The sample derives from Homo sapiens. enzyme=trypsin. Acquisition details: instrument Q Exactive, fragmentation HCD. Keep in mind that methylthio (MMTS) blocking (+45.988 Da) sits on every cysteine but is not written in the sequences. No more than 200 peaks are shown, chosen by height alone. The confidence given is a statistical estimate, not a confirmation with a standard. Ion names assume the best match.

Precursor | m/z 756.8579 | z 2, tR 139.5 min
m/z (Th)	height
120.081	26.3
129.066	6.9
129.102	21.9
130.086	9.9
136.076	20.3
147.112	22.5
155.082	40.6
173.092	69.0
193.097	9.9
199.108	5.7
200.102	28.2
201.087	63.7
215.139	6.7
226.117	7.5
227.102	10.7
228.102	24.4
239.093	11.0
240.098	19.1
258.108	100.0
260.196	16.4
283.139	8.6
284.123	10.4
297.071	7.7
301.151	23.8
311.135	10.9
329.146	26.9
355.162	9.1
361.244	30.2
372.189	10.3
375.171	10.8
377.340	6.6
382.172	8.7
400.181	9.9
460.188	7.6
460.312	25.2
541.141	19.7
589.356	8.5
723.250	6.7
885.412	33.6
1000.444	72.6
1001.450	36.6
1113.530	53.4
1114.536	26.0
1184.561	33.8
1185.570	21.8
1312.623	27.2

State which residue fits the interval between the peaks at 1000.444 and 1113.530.
The gap equals 113.086 and corresponds to leucine or isoleucine (L/I), which has a residue mass of 113.084.

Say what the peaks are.
147.112 -> y1+ | 260.196 -> y2+ | 361.244 -> y3+ | 460.312 -> y4+ | 589.356 -> y5+ | 885.412 -> y7+ | 1000.444 -> y8+ | 1113.530 -> y9+ | 1184.561 -> y10+ | 1312.623 -> y12+ | 201.087 -> b2+ | 258.108 -> b3+ | 329.146 -> b4+ | 400.181 -> b5+ | 129.102 -> y1-H2O+ | 130.086 -> y1-NH3+ | 240.098 -> b3-H2O+ | 311.135 -> b4-H2O+ | 382.172 -> b5-H2O+ | 173.092 -> a2+ | 301.151 -> a4+ | 372.189 -> a5+ | 129.066 -> internal-GA | 200.102 -> internal-GAA | 215.139 -> internal-TL | 297.071 -> internal-CF | 541.141 -> internal-DCFE | 120.081 -> Imm-F | 1001.450 -> y8+ isotope | 1114.536 -> y9+ isotope | 1185.570 -> y10+ isotope

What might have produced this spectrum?
AEGAALDCFEVTLK
Assignment confidence: 99%

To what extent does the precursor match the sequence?
The deviation from the calculated m/z of 756.8573 is +0.8 ppm.